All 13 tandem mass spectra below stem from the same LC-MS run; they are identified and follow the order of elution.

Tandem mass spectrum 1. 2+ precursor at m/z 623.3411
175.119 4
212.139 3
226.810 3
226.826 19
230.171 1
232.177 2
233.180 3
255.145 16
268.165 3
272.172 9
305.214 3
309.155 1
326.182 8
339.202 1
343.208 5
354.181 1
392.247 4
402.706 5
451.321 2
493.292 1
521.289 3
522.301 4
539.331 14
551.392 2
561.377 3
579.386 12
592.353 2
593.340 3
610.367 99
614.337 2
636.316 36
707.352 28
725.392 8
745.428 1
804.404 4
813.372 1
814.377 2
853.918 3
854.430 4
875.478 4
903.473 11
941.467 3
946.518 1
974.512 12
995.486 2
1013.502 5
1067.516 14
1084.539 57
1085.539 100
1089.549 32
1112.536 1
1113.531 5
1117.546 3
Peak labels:
175.119 y1 +R
272.172 y2 +P
343.208 y3 +A
539.331 y5 +PV
610.367 y6 +A
725.392 y7 +D
854.430 y8 +E
392.247 b1 +[TMTpro]-S
521.289 b2 +E
636.316 b3 +D
707.352 b4 +A
804.404 b5 +P
903.473 b6 +V
974.512 b7 +A
255.145 y2-NH3
326.182 y3-NH3
522.301 y5-NH3
593.340 y6-NH3
493.292 a2
875.478 a6
946.518 a7
614.337 parent-H2O^2
268.165 internal APV
339.202 internal APVA
305.214 cleaved tag
Leading candidate: [TMTpro]-SEDAPVAPR
Conf.: 0.99
Alternative assignments: n/a

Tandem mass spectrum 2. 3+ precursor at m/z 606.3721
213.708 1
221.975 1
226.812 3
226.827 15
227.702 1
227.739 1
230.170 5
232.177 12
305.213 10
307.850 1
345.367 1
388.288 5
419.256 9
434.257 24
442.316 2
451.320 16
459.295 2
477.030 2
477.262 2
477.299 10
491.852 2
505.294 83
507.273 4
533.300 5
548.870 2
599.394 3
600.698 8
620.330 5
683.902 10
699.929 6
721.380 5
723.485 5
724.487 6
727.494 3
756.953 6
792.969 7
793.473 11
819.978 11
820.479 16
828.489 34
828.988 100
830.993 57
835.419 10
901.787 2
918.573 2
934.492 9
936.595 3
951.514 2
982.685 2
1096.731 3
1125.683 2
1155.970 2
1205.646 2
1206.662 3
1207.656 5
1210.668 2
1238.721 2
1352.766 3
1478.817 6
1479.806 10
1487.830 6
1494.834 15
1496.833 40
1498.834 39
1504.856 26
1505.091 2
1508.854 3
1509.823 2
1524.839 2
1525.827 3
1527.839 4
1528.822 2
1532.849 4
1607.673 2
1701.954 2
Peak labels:
451.320 y1 +K[TMTpro]
442.316 y2^2 +K[TMTpro]
982.685 y3 +V
491.852 y3^2
1096.731 y4 +N
548.870 y4^2
599.394 y5^2 +T
699.929 y7^2 +NS
419.256 b1 +[TMTpro]-N
533.300 b2 +N
620.330 b3 +S
721.380 b4 +T
835.419 b5 +N
934.492 b6 +V
683.902 b7^2 +K[TMTpro]
600.698 parent-NH3^3
305.213 cleaved tag
Leading candidate: [TMTpro]-NNSTNVK[TMTpro]K[TMTpro]
Conf.: 0.90
Alternative assignments: n/a

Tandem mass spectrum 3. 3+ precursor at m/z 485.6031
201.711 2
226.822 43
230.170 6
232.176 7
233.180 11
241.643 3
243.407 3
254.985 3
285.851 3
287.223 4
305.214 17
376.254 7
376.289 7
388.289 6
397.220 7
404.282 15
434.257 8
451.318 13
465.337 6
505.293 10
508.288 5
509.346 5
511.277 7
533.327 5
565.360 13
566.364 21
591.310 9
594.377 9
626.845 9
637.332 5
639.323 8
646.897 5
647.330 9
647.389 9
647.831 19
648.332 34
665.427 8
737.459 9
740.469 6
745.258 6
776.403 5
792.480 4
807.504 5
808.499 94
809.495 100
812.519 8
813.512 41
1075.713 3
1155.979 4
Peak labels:
508.288 y4
637.332 y5 +E
397.220 y6^2 +R
511.277 y8^2 +VE
434.257 b1 +[TMTpro]-E
533.327 b2 +V
591.310 b7^2
776.403 y6-NH3
305.214 cleaved tag
Leading candidate: [TMTpro]-EVEREYAVR
Conf.: 0.90
Alternative assignments: n/a

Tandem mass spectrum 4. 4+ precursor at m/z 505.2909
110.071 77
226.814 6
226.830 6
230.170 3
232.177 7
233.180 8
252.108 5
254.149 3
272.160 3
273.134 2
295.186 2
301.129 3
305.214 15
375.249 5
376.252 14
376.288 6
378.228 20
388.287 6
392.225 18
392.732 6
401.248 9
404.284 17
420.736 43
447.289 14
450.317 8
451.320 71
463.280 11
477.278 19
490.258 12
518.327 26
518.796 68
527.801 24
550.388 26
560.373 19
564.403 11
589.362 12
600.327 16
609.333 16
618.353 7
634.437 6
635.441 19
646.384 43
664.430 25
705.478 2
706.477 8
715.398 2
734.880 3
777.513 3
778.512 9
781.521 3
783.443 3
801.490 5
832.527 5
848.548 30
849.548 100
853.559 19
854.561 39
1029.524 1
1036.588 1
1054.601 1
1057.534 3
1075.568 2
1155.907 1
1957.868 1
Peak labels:
451.320 y1 +K[TMTpro]
550.388 y2 +V
664.430 y3 +N
801.490 y4 +H
401.248 y4^2
618.353 y8^2
715.398 y10^2 +GH
404.284 b1 +[TMTpro]-V
518.327 b2 +N
589.362 b3 +A
646.384 b4 +G
783.443 b5 +H
392.225 b5^2
420.736 b6^2 +G
477.278 b7^2 +L
1054.601 b8 +T
527.801 b8^2
609.333 b9^2 +Y
734.880 b11^2 +HN
490.258 b11^3
392.732 y4-NH3^2
1036.588 b8-H2O
518.796 b8-H2O^2
600.327 b9-H2O^2
376.288 a1
252.108 internal HN
254.149 internal GLT-H2O
272.160 internal GLT
273.134 internal YH-CO
301.129 internal YH
110.071 imm H
305.214 cleaved tag
Leading candidate: [TMTpro]-VNAGHGLTYHNVK[TMTpro]
Conf.: 0.99
Alternative assignments: n/a

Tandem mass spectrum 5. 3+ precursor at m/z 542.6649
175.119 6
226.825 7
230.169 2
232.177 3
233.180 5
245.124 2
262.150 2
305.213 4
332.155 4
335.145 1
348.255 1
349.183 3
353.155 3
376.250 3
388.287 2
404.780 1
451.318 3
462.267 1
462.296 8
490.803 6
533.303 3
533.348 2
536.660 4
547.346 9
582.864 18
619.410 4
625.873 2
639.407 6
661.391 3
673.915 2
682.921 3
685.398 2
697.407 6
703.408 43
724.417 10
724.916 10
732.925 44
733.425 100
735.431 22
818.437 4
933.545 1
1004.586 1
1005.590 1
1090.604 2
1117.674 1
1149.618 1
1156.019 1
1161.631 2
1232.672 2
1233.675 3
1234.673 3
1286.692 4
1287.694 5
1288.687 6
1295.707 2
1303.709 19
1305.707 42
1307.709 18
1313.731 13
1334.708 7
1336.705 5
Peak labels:
175.119 y1 +R
262.150 y2 +S
349.183 y3 +S
462.267 y4 +L
533.303 y5 +A
703.408 y7 +GL
818.437 y8 +D
625.873 y9^2 +K[TMTpro]
376.250 b1 +[TMTpro]-A
404.780 b2^2 +K[TMTpro]
462.296 b3^2 +D
490.803 b4^2 +G
547.346 b5^2 +L
582.864 b6^2 +A
639.407 b7^2 +L
682.921 b8^2 +S
245.124 y2-NH3
332.155 y3-NH3
685.398 y7-H2O
673.915 b8-H2O^2
348.255 a1
536.660 parent-H2O^3
305.213 cleaved tag
Leading candidate: [TMTpro]-AK[TMTpro]DGLALSSR
Conf.: 0.99
Alternative assignments: n/a

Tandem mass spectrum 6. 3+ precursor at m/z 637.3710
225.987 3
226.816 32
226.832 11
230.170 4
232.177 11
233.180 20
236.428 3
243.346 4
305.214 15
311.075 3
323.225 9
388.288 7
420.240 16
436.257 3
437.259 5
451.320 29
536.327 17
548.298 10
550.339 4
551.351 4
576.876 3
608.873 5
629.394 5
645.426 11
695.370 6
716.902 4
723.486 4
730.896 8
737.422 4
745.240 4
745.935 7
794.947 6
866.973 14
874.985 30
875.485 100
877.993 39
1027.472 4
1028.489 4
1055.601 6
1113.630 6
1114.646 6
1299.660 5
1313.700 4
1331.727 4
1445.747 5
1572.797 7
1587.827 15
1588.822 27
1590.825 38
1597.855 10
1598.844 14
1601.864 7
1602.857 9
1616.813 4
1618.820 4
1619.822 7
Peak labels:
451.320 y1 +K[TMTpro]
551.351 y4^2 +SMK[TMTpro]
745.935 y7^2 +QFN
420.240 b1 +[TMTpro]-D
548.298 b2 +Q
695.370 b3 +F
1027.472 b6 +NSM
737.422 y7-NH3^2
305.214 cleaved tag
Leading candidate: [TMTpro]-DQFNSMK[TMTpro]K[TMTpro]
Conf.: 0.90
Alternative assignments: n/a

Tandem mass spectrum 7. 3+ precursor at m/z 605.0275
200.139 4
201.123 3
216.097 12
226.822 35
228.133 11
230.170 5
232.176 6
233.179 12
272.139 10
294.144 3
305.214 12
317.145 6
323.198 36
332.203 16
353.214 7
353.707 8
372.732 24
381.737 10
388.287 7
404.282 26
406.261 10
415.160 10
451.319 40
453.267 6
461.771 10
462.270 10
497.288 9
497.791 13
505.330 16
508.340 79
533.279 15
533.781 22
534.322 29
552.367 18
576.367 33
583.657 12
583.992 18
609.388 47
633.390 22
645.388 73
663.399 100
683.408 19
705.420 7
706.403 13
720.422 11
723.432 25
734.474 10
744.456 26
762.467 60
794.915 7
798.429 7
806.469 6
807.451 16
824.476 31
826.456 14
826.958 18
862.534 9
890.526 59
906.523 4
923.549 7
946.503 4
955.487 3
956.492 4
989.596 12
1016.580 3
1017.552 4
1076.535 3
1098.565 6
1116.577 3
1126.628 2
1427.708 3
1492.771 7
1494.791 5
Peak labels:
451.319 y1 +K[TMTpro]
508.340 y2 +G
609.388 y3 +T
723.432 y4 +N
824.476 y5 +T
923.549 y6 +V
404.282 b1 +[TMTpro]-V
505.330 b2 +T
576.367 b3 +A
663.399 b4 +S
762.467 b5 +V
890.526 b6 +Q
989.596 b7 +V
705.420 y4-H2O
706.403 y4-NH3
353.214 y4-H2O^2
353.707 y4-NH3^2
806.469 y5-H2O
807.451 y5-NH3
906.523 y6-NH3
453.267 y6-H2O^2
645.388 b4-H2O
744.456 b5-H2O
734.474 a5
862.534 a6
200.139 internal VQ-CO
201.123 internal VT
216.097 internal TN
228.133 internal VQ
317.145 internal TNT
305.214 cleaved tag
Leading candidate: [TMTpro]-VTASVQVTNTGK[TMTpro]
Conf.: 0.99
Alternative assignments: n/a

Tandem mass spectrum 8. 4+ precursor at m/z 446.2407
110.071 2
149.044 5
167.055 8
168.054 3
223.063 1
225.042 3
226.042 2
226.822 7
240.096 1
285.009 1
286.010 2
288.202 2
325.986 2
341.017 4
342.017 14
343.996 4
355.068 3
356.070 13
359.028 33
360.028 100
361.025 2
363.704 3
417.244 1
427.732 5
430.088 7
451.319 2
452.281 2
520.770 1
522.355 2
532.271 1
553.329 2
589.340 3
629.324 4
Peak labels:
288.202 y2 +LR
417.244 y3 +E
532.271 y4 +D
629.324 y5 +P
452.281 b1 +[TMTpro]-F
589.340 b2 +H
363.704 b3^2 +H
427.732 b4^2 +Q
520.770 b5^2 +W
110.071 imm H
Leading candidate: [TMTpro]-FHHQWLPDELR
Conf.: 0.90
Alternative assignments: n/a

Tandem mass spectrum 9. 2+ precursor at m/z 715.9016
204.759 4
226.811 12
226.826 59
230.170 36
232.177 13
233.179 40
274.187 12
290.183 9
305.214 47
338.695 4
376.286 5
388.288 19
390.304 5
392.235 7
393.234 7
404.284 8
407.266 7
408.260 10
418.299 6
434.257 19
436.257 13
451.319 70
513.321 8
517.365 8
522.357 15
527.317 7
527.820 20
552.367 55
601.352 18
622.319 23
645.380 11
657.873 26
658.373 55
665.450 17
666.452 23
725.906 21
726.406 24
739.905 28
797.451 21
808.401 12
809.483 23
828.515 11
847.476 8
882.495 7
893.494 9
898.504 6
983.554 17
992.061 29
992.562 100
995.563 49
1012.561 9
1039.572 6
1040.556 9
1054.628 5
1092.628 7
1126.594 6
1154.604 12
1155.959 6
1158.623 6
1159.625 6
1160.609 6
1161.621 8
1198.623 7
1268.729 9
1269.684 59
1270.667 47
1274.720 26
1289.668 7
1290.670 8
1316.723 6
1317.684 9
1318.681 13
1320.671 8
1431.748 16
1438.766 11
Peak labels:
451.319 y1 +K[TMTpro]
522.357 y2 +A
809.483 y4 +WT
436.257 b1 +[TMTpro]-M
622.319 b3 +AD
808.401 b4 +W
408.260 a1
305.214 cleaved tag
Leading candidate: [TMTpro]-MADWTAK[TMTpro]
Conf.: 0.95
Alternative assignments: n/a

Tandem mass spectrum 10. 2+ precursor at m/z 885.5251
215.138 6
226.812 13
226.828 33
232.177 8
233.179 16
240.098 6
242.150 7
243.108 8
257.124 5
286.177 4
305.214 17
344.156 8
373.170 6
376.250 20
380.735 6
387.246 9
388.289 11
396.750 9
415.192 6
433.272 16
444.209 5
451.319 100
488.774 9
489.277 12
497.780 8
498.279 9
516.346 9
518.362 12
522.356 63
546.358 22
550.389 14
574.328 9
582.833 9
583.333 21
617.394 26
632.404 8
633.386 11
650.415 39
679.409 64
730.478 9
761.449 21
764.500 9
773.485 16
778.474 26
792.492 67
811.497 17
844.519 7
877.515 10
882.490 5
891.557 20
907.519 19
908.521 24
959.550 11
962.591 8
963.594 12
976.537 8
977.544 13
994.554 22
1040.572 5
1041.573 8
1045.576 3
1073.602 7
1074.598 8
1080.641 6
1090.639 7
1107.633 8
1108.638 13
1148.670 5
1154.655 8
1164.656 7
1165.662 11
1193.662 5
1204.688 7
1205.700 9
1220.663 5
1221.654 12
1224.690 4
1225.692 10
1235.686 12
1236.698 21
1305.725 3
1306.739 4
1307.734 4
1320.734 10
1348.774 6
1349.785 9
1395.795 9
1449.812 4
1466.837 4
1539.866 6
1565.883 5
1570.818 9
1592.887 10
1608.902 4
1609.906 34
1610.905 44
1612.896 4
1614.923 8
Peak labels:
451.319 y1 +K[TMTpro]
550.389 y2 +V
811.497 y4 +NF
1040.572 y6 +ND
1224.690 y8 +AL
376.250 b1 +[TMTpro]-A
433.272 b2 +G
546.358 b3 +I
617.394 b4 +A
730.478 b5 +L
844.519 b6 +N
959.550 b7 +D
1073.602 b8 +N
1220.663 b9 +F
908.521 y5-H2O
1320.734 y9-NH3
518.362 a3
242.150 internal GIA
305.214 cleaved tag
1074.598 b8 13C
Leading candidate: [TMTpro]-AGIALNDNFVK[TMTpro]
Conf.: 0.99
Alternative assignments: n/a

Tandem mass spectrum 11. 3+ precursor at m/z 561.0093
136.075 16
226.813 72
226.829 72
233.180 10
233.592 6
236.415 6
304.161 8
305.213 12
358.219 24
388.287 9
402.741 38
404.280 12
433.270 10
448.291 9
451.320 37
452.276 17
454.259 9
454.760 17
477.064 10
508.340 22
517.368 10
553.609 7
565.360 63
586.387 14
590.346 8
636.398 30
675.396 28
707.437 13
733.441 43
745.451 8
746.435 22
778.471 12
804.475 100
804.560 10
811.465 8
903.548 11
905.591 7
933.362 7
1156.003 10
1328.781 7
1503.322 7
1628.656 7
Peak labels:
451.320 y1 +K[TMTpro]
508.340 y2 +G
565.360 y3 +G
636.398 y4 +A
707.437 y5 +A
778.471 y6 +A
404.280 b1 +[TMTpro]-V
517.368 b2 +I
733.441 b4 +SE
804.475 b5 +A
903.548 b6 +V
586.387 b3-H2O
305.213 cleaved tag
Leading candidate: [TMTpro]-VISEAVAAAGGK[TMTpro]
Conf.: 0.99
Alternative assignments: n/a

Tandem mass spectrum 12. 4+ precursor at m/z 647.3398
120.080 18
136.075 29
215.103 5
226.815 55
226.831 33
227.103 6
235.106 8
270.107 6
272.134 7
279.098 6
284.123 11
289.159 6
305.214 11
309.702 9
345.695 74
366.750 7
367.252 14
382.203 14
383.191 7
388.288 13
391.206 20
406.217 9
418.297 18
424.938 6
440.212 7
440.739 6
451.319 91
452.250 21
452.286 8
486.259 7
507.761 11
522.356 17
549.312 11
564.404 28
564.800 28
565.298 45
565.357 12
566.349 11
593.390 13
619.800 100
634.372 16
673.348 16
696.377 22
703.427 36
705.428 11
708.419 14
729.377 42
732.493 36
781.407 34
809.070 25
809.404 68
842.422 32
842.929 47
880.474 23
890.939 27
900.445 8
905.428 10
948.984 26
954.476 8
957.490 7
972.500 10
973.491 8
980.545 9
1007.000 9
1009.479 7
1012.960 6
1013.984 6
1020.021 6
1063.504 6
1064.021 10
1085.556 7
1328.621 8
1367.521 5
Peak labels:
289.159 y3 +GGR
549.312 y5 +FI
696.377 y6 +F
972.500 y8 +FE
564.800 y9^2 +R
729.377 y12^2 +ITD
842.422 y14^2 +PE
948.984 y16^2 +VN
1063.504 y18^2 +ND
345.695 b3^2 +[TMTpro]-RND
452.250 b5^2 +VN
565.298 b7^2 +PE
272.134 y3-NH3
954.476 y8-H2O
890.939 y15-NH3^2
673.348 b3-NH3
440.212 internal VNPE
120.080 imm F
305.214 cleaved tag
842.929 y14^2 13C
Leading candidate: [TMTpro]-RNDVNPEITDRFEFFIGGR
Conf.: 0.99
Alternative assignments: n/a
Another precursor seems to contribute: [TMTpro]-ISEM[Oxidation]VVLDPALK[TMTpro] (3+), giving y1 451.319, y2 564.404, b3 634.372, y4 732.493, b4 781.407, b5 880.474

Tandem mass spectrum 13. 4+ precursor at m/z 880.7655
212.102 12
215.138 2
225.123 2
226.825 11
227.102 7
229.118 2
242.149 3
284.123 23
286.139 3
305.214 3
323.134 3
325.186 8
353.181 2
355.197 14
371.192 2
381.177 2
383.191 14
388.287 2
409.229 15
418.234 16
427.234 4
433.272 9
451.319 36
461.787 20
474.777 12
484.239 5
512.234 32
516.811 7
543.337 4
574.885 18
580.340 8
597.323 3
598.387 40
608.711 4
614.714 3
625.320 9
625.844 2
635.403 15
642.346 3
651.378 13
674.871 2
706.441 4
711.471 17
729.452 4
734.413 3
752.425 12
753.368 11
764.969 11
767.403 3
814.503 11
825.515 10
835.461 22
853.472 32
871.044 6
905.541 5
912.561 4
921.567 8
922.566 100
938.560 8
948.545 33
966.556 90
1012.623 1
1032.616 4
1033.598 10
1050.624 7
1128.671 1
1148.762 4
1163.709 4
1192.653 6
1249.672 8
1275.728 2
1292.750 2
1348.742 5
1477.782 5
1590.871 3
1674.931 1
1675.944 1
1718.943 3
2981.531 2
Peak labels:
451.319 y1 +K[TMTpro]
635.403 y3 +PS
706.441 y4 +A
433.272 b1 +[TMTpro]-Q
1148.762 b5
574.885 b5^2
729.452 b8^2 +PPD
764.969 b9^2 +A
814.503 b10^2 +V
871.044 b11^2 +L
921.567 b12^2 +T
912.561 b12-H2O^2
1012.623 b14-H2O^2
305.214 cleaved tag
Leading candidate: [TMTpro]-QK[TMTpro]VALPPDAVLTVTLSDASLADAPSK[TMTpro]
Conf.: 0.90
Alternative assignments: n/a

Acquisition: Proteins were subjected to digestion with trypsin. Which instrument? Orbitrap Fusion Lumos.